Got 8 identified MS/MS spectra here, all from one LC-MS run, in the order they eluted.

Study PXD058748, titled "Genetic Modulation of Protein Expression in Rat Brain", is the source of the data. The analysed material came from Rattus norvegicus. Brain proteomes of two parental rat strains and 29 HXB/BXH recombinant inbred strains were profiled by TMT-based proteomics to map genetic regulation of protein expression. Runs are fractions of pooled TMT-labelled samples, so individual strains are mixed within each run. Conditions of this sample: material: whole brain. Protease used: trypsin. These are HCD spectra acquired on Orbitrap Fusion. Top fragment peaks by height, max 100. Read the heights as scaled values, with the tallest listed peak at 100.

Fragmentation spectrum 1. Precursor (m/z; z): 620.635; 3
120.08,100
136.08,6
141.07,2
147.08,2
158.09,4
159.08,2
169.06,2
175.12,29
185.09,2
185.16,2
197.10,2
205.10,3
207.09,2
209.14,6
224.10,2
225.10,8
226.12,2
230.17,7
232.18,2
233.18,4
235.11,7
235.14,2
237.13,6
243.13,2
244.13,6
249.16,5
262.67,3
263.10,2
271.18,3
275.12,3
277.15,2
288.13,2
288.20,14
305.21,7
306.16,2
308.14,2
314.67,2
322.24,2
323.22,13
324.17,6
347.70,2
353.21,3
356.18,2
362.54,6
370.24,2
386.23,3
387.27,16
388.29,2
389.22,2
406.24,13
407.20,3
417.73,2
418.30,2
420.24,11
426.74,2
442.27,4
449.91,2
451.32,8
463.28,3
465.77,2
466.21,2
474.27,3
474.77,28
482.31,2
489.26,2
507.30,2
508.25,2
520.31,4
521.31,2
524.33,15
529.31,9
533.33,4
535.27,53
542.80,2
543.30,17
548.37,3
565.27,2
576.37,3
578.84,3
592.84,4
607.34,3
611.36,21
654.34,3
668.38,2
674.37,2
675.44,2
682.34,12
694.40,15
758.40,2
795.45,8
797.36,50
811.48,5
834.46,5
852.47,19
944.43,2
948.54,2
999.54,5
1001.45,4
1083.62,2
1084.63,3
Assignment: (tmtpro)-DDFDFGTM(ox)SHVIR
Confidence in the match: 99%
Modified residues: a TMTpro tag on the N-terminus and oxidation on M8
Backbone bonds with an ion: 12 of 12
Protein match: proton-translocating NAD(P)(+) transhydrogenase (Nnt, A0A8I6A0P0)
Neutral mass: 1858.883 Da
Annotated peaks: y1 = 175.12, y2 = 288.20, y3 = 387.27, y4 = 524.33, y4^2 = 262.67, y5 = 611.36, y6 = 758.40, b1 = 420.24, b2 = 535.27, b3 = 682.34, b4 = 797.36, b5 = 944.43, b6 = 1001.45, y1-NH3 = 158.09, y2-NH3 = 271.18, y3-NH3 = 370.24, y4-NH3 = 507.30, y6-CH4SO = 694.40, y7-CH4SO = 795.45, y8-CH4SO = 852.47, y9-CH4SO = 999.54, a3 = 654.34, int(GT-H2O) = 141.07, int(GT) = 159.08, int(SH-CO) = 197.10, int(FG) = 205.10, int(SH-H2O) = 207.09, int(HV-CO) = 209.14, int(SH) = 225.10, int(DF-CO) = 235.11, int(HV) = 237.13, int(DF) = 263.10, int(SHV-H2O) = 306.16, int(SHV) = 324.17, Imm-F = 120.08, cleaved tag = 305.21

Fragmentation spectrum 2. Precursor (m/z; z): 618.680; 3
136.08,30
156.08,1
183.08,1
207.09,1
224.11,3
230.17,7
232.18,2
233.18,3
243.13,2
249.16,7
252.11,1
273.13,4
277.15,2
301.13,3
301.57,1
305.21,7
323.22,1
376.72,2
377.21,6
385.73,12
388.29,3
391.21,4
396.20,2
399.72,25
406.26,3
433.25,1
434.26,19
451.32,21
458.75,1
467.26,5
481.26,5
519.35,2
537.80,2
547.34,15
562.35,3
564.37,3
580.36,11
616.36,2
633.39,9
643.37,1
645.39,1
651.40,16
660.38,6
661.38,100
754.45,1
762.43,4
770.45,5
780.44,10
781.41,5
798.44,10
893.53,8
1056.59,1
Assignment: (tmtpro)-ELNHYLEAEK(tmtpro)
Confidence in the match: 99%
Modified residues: a TMTpro tag on the N-terminus and a TMTpro tag on K10
Backbone bonds with an ion: 9 of 9
Protein match: Rab GTPase-binding effector protein 1 (Rabep1, O35550)
Neutral mass: 1853.018 Da
Annotated peaks: y1 = 451.32, y2 = 580.36, y3 = 651.40, y4 = 780.44, y5 = 893.53, y6 = 1056.59, b1 = 434.26, b2 = 547.34, b3 = 661.38, b4 = 798.44, b4^2 = 399.72, b5^2 = 481.26, b6^2 = 537.80, y2-H2O = 562.35, y4-H2O = 762.43, b3-H2O = 643.37, b4-NH3 = 781.41, b4-NH3^2 = 391.21, a1 = 406.26, a2 = 519.35, a3 = 633.39, a4 = 770.45, int(NH-CO) = 224.11, int(LE) = 243.13, int(YL-CO) = 249.16, int(NH) = 252.11, int(HY-CO) = 273.13, int(YL) = 277.15, int(HY) = 301.13, Imm-Y = 136.08, cleaved tag = 305.21

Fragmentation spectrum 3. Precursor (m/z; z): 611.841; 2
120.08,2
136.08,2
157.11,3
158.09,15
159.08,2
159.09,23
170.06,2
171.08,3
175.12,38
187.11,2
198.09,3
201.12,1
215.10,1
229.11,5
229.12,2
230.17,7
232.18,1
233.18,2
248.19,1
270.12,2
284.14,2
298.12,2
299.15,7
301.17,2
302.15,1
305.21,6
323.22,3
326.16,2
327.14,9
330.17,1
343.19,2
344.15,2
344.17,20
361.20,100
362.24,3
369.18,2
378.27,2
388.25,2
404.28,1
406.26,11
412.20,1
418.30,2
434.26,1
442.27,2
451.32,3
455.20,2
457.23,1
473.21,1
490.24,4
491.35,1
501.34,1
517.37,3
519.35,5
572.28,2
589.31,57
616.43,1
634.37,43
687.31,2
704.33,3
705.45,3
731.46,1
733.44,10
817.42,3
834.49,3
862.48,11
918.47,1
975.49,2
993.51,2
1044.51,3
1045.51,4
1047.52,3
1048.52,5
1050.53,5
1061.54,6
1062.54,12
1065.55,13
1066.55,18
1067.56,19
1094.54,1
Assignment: (tmtpro)-TLDVEWR
Confidence in the match: 99%
Modified residues: a TMTpro tag on the N-terminus
Backbone bonds with an ion: 6 of 6
Protein match: Plexin-B1 (Plxnb1, D3ZDX5)
Neutral mass: 1221.667 Da
Annotated peaks: y1 = 175.12, y2 = 361.20, y3 = 490.24, y4 = 589.31, y5 = 704.33, y6 = 817.42, b1 = 406.26, b2 = 519.35, b3 = 634.37, b4 = 733.44, b5 = 862.48, y1-H2O = 157.11, y1-NH3 = 158.09, y2-H2O = 343.19, y2-NH3 = 344.17, y3-NH3 = 473.21, y4-NH3 = 572.28, y5-NH3 = 687.31, b2-H2O = 501.34, a1 = 378.27, a2 = 491.35, a4 = 705.45, a5 = 834.49, int(DV-CO) = 187.11, int(LD-CO) = 201.12, int(DV) = 215.10, int(LD) = 229.12, int(DVE) = 344.15, int(LDVE) = 457.23, Imm-W = 159.09, cleaved tag = 305.21

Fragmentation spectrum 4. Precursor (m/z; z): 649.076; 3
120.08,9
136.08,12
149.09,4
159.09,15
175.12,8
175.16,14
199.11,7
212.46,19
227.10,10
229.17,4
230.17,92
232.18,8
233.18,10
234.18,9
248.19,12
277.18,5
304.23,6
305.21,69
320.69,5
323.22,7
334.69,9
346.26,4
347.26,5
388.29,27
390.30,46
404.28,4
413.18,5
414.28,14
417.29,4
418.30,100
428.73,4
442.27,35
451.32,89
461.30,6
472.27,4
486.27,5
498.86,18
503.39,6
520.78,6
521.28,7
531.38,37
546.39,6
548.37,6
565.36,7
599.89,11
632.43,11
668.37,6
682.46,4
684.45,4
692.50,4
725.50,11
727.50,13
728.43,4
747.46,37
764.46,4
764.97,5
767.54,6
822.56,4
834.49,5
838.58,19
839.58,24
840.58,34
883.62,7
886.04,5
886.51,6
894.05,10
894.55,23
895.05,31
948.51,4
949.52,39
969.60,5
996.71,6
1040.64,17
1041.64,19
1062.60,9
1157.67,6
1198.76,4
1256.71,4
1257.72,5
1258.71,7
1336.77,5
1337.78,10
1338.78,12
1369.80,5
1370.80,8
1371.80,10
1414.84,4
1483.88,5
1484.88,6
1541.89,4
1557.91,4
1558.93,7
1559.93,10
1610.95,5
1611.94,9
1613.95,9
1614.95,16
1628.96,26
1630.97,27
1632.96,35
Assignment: (tmtpro)-LLTDSDLK(tmtpro)K(tmtpro)
Confidence in the match: 99%
Modified residues: a TMTpro tag on the N-terminus, a TMTpro tag on K8 and a TMTpro tag on K9
Backbone bonds with an ion: 8 of 8
Protein match: Protein associated with LIN7 2, MAGUK p55 family member (Pals2, B5DFE0)
Neutral mass: 1944.206 Da
Annotated peaks: y1 = 451.32, y2 = 883.62, y3 = 996.71, y3^2 = 498.86, y5 = 1198.76, y5^2 = 599.89, y7 = 1414.84, y8^2 = 764.46, b1 = 418.30, b2 = 531.38, b3 = 632.43, b4 = 747.46, b5 = 834.49, b6 = 949.52, b7 = 1062.60, a1 = 390.30, a2 = 503.39, cleaved tag = 305.21, y8^2 M+1 = 764.97

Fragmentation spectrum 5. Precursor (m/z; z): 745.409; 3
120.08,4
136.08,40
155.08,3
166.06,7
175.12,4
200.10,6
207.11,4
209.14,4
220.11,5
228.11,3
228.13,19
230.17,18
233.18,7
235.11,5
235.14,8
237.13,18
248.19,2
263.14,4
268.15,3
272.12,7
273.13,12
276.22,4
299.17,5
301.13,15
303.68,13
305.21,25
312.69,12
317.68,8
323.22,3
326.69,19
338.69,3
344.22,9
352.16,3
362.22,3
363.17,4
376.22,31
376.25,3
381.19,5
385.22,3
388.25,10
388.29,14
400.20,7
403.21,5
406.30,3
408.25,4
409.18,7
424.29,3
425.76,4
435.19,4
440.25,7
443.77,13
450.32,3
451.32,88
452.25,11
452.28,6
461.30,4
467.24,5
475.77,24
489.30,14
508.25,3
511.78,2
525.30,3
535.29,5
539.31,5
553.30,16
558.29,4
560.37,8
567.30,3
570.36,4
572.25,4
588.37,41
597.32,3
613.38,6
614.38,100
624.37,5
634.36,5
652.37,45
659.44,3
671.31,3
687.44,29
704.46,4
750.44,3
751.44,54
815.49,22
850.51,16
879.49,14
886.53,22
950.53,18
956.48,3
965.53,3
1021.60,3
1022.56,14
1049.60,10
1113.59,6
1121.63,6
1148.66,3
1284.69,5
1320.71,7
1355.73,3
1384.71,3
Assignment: (tmtpro)-M(ox)TVVQAYVGDVHYK(tmtpro)
Confidence in the match: 99%
Modified residues: a TMTpro tag on the N-terminus, oxidation on M1 and a TMTpro tag on K14
Backbone bonds with an ion: 13 of 13
Protein match: Plasma membrane calcium-transporting ATPase 2 (Atp2b2, P11506)
Neutral mass: 2233.205 Da
Annotated peaks: y1 = 451.32, y2 = 614.38, y3^2 = 376.22, y4 = 850.51, y4^2 = 425.76, y5 = 965.53, y6 = 1022.56, y6^2 = 511.78, y7 = 1121.63, y8 = 1284.69, y9 = 1355.73, b1 = 452.25, b2 = 553.30, b3 = 652.37, b4 = 751.44, b5 = 879.49, b6 = 950.53, b7 = 1113.59, b10 = 1384.71, b2-CH4SO = 489.30, b2-H2O = 535.29, b3-CH4SO = 588.37, b3-H2O = 634.36, b4-CH4SO = 687.44, b5-CH4SO = 815.49, b6-CH4SO = 886.53, b7-CH4SO = 1049.60, b8-CH4SO = 1148.66, b10-CH4SO = 1320.71, a2 = 525.30, a3 = 624.37, int(QA) = 200.10, int(AY-CO) = 207.11, int(VH-CO) = 209.14, int(VQ) = 228.13, int(AY) = 235.11, int(YV-CO) = 235.14, int(VH) = 237.13, int(YV) = 263.14, int(VGD) = 272.12, int(HY-CO) = 273.13, int(VQA) = 299.17, int(HY) = 301.13, int(DVH) = 352.16, int(QAY) = 363.17, int(VHY) = 400.20, int(GDVH) = 409.18, int(YVGD) = 435.19, Imm-Y = 136.08, cleaved tag = 305.21

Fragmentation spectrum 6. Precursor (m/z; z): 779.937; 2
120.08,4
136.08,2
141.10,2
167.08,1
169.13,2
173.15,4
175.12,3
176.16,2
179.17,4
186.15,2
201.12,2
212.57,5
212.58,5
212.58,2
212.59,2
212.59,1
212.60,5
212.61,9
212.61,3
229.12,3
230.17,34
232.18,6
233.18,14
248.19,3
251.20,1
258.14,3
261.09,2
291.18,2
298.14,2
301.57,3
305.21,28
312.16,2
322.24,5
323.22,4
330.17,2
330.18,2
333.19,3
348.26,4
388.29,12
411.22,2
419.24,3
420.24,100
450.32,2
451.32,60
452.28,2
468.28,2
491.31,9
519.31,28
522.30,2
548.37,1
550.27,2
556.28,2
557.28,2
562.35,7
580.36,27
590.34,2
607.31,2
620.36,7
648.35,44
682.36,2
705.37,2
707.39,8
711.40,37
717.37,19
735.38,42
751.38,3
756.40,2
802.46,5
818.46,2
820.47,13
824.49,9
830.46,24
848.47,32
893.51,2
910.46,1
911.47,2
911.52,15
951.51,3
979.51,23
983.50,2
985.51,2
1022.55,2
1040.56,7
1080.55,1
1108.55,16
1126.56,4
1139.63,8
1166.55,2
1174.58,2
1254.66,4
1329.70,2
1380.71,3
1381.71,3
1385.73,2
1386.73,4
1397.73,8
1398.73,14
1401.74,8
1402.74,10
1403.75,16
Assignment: (tmtpro)-DVESLMEK(tmtpro)
Confidence in the match: 99%
Modified residues: a TMTpro tag on the N-terminus and a TMTpro tag on K8
Backbone bonds with an ion: 7 of 7
Neutral mass: 1557.859 Da
Annotated peaks: y1 = 451.32, y2 = 580.36, y3 = 711.40, y4 = 824.49, y5 = 911.52, y6 = 1040.56, y7 = 1139.63, b1 = 420.24, b2 = 519.31, b3 = 648.35, b4 = 735.38, b5 = 848.47, b6 = 979.51, b7 = 1108.55, y2-H2O = 562.35, y5-H2O = 893.51, y6-H2O = 1022.55, b4-H2O = 717.37, b5-H2O = 830.46, a2 = 491.31, a3 = 620.36, a4 = 707.39, a5 = 820.47, a6 = 951.51, a7 = 1080.55, int(SL) = 201.12, int(VE) = 229.12, int(ME) = 261.09, int(ESL-H2O) = 312.16, int(ESL) = 330.17, cleaved tag = 305.21

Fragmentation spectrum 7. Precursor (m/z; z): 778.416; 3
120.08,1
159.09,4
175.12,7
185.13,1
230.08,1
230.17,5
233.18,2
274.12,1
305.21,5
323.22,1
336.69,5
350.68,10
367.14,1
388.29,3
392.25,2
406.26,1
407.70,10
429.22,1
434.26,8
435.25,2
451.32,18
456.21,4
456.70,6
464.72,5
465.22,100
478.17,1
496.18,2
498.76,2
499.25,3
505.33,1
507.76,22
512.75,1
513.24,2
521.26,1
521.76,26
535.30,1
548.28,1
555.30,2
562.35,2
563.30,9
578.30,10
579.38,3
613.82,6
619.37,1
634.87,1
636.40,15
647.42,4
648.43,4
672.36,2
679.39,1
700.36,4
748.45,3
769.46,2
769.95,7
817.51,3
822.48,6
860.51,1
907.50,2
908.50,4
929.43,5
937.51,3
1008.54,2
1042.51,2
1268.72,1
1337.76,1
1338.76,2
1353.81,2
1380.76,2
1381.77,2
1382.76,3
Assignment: (tmtpro)-EEHNDILAVADWGQK(tmtpro)
Confidence in the match: 99%
Modified residues: a TMTpro tag on the N-terminus and a TMTpro tag on K15
Backbone bonds with an ion: 14 of 14
Protein match: Intraflagellar transport protein 122 homolog (Ift122, A0ABK0LHF1)
Neutral mass: 2332.226 Da
Annotated peaks: y1 = 451.32, y2 = 579.38, y3 = 636.40, y4 = 822.48, y5 = 937.51, y6 = 1008.54, b1 = 434.26, b2 = 563.30, b3 = 700.36, b3^2 = 350.68, b4^2 = 407.70, b5 = 929.43, b5^2 = 465.22, b6 = 1042.51, b6^2 = 521.76, b7^2 = 578.30, b8^2 = 613.82, y2-NH3 = 562.35, y3-NH3 = 619.37, b5-H2O^2 = 456.21, b5-NH3^2 = 456.70, b6-H2O^2 = 512.75, b6-NH3^2 = 513.24, a1 = 406.26, a2 = 535.30, a3 = 672.36, int(LA) = 185.13, int(ND) = 230.08, int(HND) = 367.14, int(EHND) = 496.18, Imm-W = 159.09, cleaved tag = 305.21

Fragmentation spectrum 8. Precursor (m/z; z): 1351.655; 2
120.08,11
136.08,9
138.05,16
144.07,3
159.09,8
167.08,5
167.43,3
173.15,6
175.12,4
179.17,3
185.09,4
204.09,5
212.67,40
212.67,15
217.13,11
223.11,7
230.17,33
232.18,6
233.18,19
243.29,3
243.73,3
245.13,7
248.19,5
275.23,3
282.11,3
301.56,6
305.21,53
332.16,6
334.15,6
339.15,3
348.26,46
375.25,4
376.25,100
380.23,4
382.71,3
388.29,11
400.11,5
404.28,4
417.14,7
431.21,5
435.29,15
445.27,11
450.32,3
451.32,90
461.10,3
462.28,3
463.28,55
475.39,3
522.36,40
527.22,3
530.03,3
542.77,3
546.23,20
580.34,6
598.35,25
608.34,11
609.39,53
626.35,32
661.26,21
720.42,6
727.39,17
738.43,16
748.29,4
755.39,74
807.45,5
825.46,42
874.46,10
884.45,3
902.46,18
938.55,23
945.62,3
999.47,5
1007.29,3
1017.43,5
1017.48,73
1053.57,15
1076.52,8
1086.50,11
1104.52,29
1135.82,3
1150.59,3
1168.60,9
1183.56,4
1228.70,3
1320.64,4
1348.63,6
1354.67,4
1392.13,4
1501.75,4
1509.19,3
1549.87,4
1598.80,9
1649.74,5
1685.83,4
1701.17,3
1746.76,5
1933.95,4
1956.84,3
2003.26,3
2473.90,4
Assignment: (tmtpro)-ASYEFDSPFWDDISESAK(tmtpro)
Confidence in the match: 99%
Modified residues: a TMTpro tag on the N-terminus and a TMTpro tag on K18
Backbone bonds with an ion: 17 of 17
Protein match: Calcium/calmodulin-dependent protein kinase type 1B (Pnck, O70150)
Neutral mass: 2701.295 Da
Annotated peaks: y1 = 451.32, y2 = 522.36, y3 = 609.39, y4 = 738.43, y5 = 825.46, y6 = 938.55, y7 = 1053.57, y8 = 1168.60, y9 = 1354.67, y10 = 1501.75, y11 = 1598.80, y12 = 1685.83, b1 = 376.25, b2 = 463.28, b3 = 626.35, b4 = 755.39, b5 = 902.46, b6 = 1017.48, b7 = 1104.52, b9 = 1348.63, b11 = 1649.74, y4-H2O = 720.42, y5-H2O = 807.45, y8-H2O = 1150.59, b2-H2O = 445.27, b3-H2O = 608.34, b5-H2O = 884.45, b6-H2O = 999.47, b7-H2O = 1086.50, b8-H2O = 1183.56, b12-H2O = 1746.76, a1 = 348.26, a2 = 435.29, a3 = 598.35, a4 = 727.39, a5 = 874.46, a7 = 1076.52, a9 = 1320.64, int(SP-H2O) = 167.08, int(SP) = 185.09, int(PF-CO) = 217.13, int(PF) = 245.13, int(SPF) = 332.16, int(FW) = 334.15, int(WDD) = 417.14, int(PFW) = 431.21, int(PFWD) = 546.23, int(PFWDD) = 661.26, Imm-F = 120.08, Imm-Y = 136.08, Imm-W = 159.09, cleaved tag = 305.21